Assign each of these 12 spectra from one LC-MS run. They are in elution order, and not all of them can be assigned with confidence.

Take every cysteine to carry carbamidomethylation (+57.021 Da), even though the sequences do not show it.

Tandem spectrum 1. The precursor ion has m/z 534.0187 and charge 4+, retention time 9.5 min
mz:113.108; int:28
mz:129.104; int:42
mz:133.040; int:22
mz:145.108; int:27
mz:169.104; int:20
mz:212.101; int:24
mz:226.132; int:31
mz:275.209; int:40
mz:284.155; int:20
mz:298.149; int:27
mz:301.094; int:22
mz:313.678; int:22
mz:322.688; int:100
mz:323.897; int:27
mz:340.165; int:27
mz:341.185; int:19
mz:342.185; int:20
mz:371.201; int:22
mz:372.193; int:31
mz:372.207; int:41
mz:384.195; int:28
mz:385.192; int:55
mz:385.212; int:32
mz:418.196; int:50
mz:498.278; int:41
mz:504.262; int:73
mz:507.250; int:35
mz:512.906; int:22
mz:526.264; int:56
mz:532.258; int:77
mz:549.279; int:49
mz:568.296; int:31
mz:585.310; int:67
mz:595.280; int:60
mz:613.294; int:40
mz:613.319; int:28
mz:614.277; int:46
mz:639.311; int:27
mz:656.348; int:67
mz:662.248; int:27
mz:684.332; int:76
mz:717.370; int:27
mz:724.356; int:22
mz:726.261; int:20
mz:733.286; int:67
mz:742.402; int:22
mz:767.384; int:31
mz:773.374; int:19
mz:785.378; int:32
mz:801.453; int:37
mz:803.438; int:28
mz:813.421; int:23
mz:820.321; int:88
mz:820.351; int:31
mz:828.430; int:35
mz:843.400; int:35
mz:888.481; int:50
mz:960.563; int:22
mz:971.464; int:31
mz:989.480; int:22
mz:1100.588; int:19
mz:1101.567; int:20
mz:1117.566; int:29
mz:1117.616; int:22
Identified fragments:
275.209: y2
801.453: y7
888.481: y8
1117.566: y11
639.311: y12++
372.193: b4
526.264: b6
613.294: b7
684.332: b8
785.378: b9
313.678: y5-NH3++
298.149: b3-NH3
595.280: b7-H2O
767.384: b9-H2O
384.195: b9-H2O++
614.277: b14-H2O++
212.101: internal GPG
133.040: imm(C(cam))
Putative peptide: RGTGPGSATACGTASSARPDKK
Probability correct: 90%
Other possibilities: none found
Neutral mass: 2132.046 Da

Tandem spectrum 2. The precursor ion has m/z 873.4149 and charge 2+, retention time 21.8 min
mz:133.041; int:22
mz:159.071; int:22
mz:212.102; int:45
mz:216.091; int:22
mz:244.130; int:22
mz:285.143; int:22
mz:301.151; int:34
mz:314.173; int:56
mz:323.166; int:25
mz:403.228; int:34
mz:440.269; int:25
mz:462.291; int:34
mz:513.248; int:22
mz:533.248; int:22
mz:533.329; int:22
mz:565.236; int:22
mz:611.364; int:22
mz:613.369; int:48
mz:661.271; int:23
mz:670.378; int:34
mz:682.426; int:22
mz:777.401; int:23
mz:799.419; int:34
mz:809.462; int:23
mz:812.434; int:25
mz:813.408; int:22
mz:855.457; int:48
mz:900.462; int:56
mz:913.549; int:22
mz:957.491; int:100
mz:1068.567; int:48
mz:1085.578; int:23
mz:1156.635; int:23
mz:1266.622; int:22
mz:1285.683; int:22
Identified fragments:
403.228: y4
613.369: y6
670.378: y7
799.419: y8
900.462: y9
957.491: y10
1085.578: y11
301.151: b4
661.271: b7
212.102: b3-H2O
133.041: imm(C(cam))
Putative peptide: AASACEAQGTEGPLGQAK
Probability correct: 90%
Other possibilities: none found
Neutral mass: 1744.815 Da

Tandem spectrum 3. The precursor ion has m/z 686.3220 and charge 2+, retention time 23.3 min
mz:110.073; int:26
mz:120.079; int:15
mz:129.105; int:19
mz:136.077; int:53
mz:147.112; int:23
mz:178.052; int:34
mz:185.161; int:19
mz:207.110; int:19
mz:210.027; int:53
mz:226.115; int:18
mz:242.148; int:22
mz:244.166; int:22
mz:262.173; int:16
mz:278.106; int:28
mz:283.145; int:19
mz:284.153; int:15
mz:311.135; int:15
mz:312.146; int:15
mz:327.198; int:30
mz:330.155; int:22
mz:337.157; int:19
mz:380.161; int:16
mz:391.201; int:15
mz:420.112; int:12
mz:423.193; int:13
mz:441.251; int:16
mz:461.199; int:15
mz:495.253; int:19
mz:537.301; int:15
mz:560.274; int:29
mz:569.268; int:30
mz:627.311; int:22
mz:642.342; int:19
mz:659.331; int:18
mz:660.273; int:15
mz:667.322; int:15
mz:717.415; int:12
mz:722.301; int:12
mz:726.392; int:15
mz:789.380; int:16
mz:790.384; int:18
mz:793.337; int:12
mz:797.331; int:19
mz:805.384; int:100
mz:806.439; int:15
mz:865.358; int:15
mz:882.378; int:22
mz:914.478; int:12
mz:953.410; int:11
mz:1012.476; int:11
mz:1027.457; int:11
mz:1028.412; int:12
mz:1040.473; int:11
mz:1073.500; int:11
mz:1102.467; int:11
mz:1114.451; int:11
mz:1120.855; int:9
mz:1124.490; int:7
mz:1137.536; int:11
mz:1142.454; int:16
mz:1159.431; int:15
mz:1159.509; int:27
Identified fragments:
147.112: y1
244.166: y2
391.201: y3
790.384: y6
1040.473: y8
1137.536: y9
569.268: y9++
882.378: b7
327.198: y3-CH4SO
726.392: y6-CH4SO
560.274: y9-H2O++
207.110: a2
110.073: imm(H)
136.077: imm(Y)
Putative peptide: YAPSYYHVM[+15.9949]PK
Probability correct: 99%
Other possibilities: none found
Neutral mass: 1370.629 Da

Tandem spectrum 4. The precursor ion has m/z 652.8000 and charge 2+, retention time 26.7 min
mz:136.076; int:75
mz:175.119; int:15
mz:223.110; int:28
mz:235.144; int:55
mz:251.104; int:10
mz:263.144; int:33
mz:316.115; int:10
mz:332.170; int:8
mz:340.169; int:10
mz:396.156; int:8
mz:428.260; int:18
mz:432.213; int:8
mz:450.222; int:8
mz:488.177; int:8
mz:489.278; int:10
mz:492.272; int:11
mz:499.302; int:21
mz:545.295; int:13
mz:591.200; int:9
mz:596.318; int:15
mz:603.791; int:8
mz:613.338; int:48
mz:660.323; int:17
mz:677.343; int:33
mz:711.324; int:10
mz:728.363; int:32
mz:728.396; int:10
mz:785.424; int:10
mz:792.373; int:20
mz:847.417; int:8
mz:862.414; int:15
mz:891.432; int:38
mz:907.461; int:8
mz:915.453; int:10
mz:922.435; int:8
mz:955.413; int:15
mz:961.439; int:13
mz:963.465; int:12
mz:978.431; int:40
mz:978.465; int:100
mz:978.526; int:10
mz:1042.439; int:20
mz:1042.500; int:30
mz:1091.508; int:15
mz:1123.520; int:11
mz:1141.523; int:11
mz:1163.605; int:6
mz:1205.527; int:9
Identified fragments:
175.119: y1
677.343: y6
792.373: y7
955.413: y8
1205.527: y10
263.144: b2
428.260: y4-CH4SO
499.302: y5-CH4SO
660.323: y6-NH3
891.432: y8-CH4SO
978.465: y9-CH4SO
235.144: a2
136.076: imm(Y)
Putative peptide: VYSYDNAGIM[+15.9949]R
Probability correct: 99%
Other possibilities: none found
Neutral mass: 1303.585 Da

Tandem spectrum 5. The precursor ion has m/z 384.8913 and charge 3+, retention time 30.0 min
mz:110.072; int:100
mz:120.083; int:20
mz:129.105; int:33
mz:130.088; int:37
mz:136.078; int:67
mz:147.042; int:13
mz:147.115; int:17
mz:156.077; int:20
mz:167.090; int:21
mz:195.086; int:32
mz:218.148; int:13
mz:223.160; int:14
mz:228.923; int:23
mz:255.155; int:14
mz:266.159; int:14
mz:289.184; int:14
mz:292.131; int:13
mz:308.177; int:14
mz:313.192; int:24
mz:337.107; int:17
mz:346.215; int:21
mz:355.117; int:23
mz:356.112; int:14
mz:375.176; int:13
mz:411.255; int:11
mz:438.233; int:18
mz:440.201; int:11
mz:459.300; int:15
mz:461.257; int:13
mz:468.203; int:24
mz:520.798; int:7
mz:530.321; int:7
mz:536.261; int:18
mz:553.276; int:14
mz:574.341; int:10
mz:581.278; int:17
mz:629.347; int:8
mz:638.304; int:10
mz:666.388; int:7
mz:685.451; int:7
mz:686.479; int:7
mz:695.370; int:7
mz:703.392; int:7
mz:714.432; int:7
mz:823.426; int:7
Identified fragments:
147.115: y1
218.148: y2
289.184: y3
346.215: y4
459.300: y5
685.451: y7
468.203: b4
581.278: b5
130.088: y1-NH3
355.117: internal CGH
110.072: imm(H)
Putative peptide: ICGHLLIGAAK
Probability correct: 99%
Other possibilities: none found
Neutral mass: 1151.652 Da

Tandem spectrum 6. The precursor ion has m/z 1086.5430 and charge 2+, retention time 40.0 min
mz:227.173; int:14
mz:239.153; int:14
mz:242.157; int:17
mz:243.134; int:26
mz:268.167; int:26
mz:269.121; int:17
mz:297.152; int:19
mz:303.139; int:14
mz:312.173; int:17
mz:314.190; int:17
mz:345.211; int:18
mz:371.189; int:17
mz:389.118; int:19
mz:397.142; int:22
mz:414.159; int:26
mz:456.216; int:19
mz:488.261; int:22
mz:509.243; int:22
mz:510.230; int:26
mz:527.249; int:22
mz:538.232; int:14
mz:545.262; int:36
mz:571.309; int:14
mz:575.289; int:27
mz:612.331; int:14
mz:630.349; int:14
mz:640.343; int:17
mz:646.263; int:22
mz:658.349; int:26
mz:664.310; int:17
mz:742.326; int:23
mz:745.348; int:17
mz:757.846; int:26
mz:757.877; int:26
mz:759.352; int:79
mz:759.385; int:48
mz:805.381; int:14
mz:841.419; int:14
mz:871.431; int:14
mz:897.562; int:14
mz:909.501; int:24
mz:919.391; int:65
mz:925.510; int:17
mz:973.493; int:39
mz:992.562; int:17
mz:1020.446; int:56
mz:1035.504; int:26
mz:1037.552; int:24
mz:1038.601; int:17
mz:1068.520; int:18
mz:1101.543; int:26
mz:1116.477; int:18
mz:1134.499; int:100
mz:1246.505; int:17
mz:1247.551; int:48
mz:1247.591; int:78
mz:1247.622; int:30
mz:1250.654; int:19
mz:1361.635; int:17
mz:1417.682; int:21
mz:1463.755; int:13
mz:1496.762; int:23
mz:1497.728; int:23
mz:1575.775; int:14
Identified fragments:
488.261: y4
575.289: y5
759.385: y7
919.391: y8
1020.446: y9
1134.499: y10
1247.591: y11
1417.682: y13
757.877: y14++
227.173: b2
658.349: b7
925.510: b10
1038.601: b11
1116.477: y10-H2O
1496.762: y14-H2O
1497.728: y14-NH3
640.343: b7-H2O
630.349: a7
268.167: internal PGI
Putative peptide: LISSGAEPGILNTCPSSNQAR
Probability correct: 99%
Other possibilities: none found
Neutral mass: 2171.071 Da

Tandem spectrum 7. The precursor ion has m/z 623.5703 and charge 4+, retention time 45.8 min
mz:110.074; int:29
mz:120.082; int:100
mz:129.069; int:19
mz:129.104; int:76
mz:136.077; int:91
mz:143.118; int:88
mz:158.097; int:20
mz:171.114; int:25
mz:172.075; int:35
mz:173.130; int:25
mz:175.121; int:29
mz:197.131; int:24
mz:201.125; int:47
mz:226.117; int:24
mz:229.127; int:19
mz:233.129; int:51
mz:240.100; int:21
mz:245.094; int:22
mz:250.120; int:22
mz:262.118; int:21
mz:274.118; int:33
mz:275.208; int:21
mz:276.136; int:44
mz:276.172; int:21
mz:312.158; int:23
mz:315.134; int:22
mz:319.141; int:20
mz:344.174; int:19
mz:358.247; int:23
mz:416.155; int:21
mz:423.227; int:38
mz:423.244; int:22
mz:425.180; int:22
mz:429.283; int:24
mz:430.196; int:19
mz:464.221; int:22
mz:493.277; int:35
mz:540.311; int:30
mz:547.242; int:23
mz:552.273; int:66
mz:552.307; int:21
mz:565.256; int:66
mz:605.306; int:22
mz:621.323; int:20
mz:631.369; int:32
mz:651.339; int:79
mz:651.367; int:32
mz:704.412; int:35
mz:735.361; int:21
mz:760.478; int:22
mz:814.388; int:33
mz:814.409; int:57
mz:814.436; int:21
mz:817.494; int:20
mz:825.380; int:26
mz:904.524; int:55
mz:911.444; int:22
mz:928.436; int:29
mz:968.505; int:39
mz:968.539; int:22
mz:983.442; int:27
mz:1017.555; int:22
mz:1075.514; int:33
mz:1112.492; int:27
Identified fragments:
275.208: y2
493.277: y4
968.539: y8
171.114: b2
735.361: b7
129.104: y1-H2O
358.247: y3-CH4SO
429.283: y4-CH4SO
704.412: y6-CH4SO
817.494: y7-CH4SO
904.524: y8-CH4SO
814.409: b8-H2O
143.118: a2
120.082: imm(F)
136.077: imm(Y)
Putative peptide: AVTGYKDPYTGEQISLFQAM[+15.9949]KK
Probability correct: 60%
Other possibilities: none found
Neutral mass: 2490.252 Da

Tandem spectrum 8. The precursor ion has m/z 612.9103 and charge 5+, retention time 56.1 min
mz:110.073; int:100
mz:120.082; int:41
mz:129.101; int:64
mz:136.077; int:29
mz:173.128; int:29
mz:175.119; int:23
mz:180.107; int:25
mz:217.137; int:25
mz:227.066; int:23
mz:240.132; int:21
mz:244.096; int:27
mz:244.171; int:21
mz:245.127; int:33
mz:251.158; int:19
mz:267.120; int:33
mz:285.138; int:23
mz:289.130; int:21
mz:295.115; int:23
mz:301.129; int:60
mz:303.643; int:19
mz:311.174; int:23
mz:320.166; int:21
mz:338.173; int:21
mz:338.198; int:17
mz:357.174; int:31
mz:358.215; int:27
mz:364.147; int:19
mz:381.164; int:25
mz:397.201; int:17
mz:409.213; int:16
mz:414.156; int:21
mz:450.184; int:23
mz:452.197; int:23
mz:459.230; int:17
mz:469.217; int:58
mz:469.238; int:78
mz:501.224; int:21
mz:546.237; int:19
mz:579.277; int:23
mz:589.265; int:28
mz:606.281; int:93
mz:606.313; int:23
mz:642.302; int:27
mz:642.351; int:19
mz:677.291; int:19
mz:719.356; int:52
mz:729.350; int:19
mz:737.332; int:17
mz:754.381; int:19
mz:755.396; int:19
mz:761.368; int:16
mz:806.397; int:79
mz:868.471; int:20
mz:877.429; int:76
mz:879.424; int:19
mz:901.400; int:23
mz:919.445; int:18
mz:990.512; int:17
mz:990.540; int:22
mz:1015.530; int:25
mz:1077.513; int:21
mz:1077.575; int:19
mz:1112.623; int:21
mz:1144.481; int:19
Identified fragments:
175.119: y1
469.217: y3
606.281: y4
303.643: y4++
719.356: y5
806.397: y6
877.429: y7
990.512: y8
901.400: b7
289.130: y2-NH3
452.197: y3-NH3
589.265: y4-NH3
357.174: internal LQD
501.224: internal KEDQ
110.073: imm(H)
120.082: imm(F)
136.077: imm(Y)
Putative peptide: LM[+15.9949]NFHQNLQDIKEDQLSLASIHYMR
Probability correct: 90%
Other possibilities: none found
Neutral mass: 3059.515 Da

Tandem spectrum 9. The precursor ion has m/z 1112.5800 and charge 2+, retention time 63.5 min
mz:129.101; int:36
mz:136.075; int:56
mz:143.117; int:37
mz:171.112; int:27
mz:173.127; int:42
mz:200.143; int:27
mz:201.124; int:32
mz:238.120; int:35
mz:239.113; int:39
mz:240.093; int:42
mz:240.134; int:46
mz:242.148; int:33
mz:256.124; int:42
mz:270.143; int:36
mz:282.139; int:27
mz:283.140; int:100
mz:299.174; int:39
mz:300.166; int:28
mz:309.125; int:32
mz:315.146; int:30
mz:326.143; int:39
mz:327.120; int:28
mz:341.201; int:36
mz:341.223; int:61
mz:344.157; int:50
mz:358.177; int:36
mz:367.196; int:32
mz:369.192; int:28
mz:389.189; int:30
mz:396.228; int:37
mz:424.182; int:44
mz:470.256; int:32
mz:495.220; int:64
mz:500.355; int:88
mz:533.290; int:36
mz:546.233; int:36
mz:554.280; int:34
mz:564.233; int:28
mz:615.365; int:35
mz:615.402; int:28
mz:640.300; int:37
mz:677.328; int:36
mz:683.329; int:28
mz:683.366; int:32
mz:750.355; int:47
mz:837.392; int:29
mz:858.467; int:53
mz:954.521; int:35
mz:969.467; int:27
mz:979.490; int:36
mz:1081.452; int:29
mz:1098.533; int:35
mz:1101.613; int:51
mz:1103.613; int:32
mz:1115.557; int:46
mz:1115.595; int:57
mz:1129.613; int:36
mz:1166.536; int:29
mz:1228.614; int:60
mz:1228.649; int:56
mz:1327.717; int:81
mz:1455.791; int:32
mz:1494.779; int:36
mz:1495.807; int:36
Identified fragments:
500.355: y4
858.467: y8
1115.557: y10
1228.649: y11
1327.717: y12
1455.791: y13
344.157: b3
1098.533: y10-NH3
1494.779: y14-H2O
239.113: b2-H2O
326.143: b3-H2O
424.182: b4-NH3
495.220: b5-NH3
979.490: b10-NH3
Putative peptide: QQSPASIGQVIQEGGEDRLVL
Probability correct: 90%
Other possibilities: none found
Neutral mass: 2223.145 Da

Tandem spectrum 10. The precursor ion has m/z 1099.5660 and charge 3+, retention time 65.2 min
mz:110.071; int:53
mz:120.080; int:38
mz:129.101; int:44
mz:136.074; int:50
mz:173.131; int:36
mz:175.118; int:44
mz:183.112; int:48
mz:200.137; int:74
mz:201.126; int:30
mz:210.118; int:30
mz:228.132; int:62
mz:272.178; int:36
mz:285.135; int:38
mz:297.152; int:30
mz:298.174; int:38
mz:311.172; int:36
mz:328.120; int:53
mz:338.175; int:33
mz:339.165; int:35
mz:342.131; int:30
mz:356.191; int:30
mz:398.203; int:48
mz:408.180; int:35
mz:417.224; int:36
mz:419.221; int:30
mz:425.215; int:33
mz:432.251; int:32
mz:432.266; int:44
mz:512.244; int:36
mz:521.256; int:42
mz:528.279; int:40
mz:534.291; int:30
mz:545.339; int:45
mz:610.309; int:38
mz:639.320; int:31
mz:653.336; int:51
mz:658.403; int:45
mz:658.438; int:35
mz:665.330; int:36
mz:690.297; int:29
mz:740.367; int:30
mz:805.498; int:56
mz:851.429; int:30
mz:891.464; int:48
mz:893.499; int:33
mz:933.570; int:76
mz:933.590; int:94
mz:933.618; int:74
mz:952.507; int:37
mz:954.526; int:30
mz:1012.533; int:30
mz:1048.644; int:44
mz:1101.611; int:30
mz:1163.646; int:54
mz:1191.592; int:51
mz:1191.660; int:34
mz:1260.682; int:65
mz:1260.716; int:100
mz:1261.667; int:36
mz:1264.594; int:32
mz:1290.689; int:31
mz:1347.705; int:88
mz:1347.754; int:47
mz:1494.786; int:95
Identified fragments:
175.118: y1
432.251: y4
545.339: y5
658.438: y6
805.498: y7
933.590: y8
1163.646: y10
1260.682: y11
1347.705: y12
1494.786: y13
228.132: b2
356.191: b3
1012.533: b9
851.429: b15++
338.175: b3-H2O
339.165: b3-NH3
425.215: b4-H2O
610.309: b6-NH3
200.137: a2
110.071: imm(H)
120.080: imm(F)
Putative peptide: QVQSLAFHTLTVTQM[+15.9949]TFSPDDKFLLAVSR
Probability correct: 99%
Other possibilities: none found
Neutral mass: 3295.676 Da

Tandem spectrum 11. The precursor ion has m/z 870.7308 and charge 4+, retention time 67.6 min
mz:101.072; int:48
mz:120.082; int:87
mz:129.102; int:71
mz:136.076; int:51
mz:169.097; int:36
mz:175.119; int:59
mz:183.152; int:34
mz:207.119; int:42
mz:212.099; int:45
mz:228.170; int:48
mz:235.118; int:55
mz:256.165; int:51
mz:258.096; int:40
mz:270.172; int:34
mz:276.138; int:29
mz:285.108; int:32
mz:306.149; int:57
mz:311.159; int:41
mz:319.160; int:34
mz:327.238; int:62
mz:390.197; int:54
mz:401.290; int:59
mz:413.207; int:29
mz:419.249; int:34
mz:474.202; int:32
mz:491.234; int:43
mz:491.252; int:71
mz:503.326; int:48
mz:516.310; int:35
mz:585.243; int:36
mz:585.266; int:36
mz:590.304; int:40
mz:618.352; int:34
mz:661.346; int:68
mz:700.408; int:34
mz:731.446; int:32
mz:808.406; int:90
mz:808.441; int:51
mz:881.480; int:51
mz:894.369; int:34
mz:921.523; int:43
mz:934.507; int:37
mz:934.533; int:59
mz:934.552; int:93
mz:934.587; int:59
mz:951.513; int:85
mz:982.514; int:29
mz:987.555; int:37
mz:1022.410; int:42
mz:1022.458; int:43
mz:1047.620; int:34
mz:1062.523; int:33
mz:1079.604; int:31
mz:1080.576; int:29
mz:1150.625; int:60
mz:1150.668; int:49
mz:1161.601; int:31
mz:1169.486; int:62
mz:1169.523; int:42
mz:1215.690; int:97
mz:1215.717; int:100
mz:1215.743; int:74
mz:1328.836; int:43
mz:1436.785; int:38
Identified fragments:
319.160: y3
390.197: y4
491.252: y5
590.304: y6
661.346: y7
808.406: y8
1150.625: y11
228.170: b2
327.238: b3
982.514: b9
987.555: b18++
129.102: y1-H2O
808.441: b15-H2O++
1436.785: b27-H2O++
256.165: internal ALA
474.202: internal CEAL
101.072: imm(Q)
120.082: imm(F)
Putative peptide: VKVPTPCEALATLRPVQLIGGEQTLFAVTADGK
Probability correct: 90%
Other possibilities: none found
Neutral mass: 3478.894 Da

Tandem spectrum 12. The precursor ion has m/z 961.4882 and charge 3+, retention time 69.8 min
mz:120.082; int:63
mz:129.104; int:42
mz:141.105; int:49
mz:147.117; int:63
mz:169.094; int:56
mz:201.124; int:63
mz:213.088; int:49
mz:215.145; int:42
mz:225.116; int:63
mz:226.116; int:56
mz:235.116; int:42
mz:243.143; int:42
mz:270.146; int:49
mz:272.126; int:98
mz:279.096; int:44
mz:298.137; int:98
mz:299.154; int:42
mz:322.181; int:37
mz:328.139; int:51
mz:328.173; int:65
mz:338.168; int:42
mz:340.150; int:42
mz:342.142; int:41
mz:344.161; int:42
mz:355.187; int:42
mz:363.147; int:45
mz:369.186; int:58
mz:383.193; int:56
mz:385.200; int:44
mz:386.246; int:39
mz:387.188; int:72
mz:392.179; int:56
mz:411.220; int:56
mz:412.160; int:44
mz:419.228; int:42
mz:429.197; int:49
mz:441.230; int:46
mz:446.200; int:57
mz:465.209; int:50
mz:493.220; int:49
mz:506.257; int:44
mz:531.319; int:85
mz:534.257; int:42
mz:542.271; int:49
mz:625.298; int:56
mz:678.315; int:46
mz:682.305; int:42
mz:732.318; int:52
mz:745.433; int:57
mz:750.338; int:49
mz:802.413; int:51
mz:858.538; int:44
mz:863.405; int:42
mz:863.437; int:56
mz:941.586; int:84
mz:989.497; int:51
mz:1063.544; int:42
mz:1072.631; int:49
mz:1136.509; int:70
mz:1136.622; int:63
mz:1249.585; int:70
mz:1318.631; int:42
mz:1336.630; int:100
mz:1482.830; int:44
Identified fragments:
531.319: y5
745.433: y7
858.538: y8
1136.622: y10
243.143: b3
387.188: b5
534.257: b6
750.338: b8
863.437: b9
1136.509: b12
1249.585: b13
625.298: b13++
1336.630: b14
169.094: b2-NH3
226.116: b3-NH3
369.186: b5-H2O
732.318: b8-H2O
1318.631: b14-H2O
215.145: a3
298.137: internal PAE
411.220: internal PAEL
120.082: imm(F)
Putative peptide: KGGSGFSEITGDLSPAELM[+15.9949]MLTIGDVIK
Probability correct: 55%
Other possibilities: KGGSGFSEITGDLSPAELMM[+15.9949]LTIGDVIK (confidence 30%)
Neutral mass: 2881.443 Da

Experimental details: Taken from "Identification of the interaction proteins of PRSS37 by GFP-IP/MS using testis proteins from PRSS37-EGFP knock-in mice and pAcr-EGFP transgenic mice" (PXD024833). In terms of species, the sample is from Mus musculus. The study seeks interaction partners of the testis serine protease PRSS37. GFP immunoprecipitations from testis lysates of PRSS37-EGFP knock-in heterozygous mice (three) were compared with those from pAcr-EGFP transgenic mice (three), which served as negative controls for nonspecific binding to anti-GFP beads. The sample: material: testis; genotype: PRSS37-EGFP knock-in heterozygous; extract: anti-GFP immunoprecipitation. The digesting enzyme was trypsin. Source instrument: TripleTOF 5600.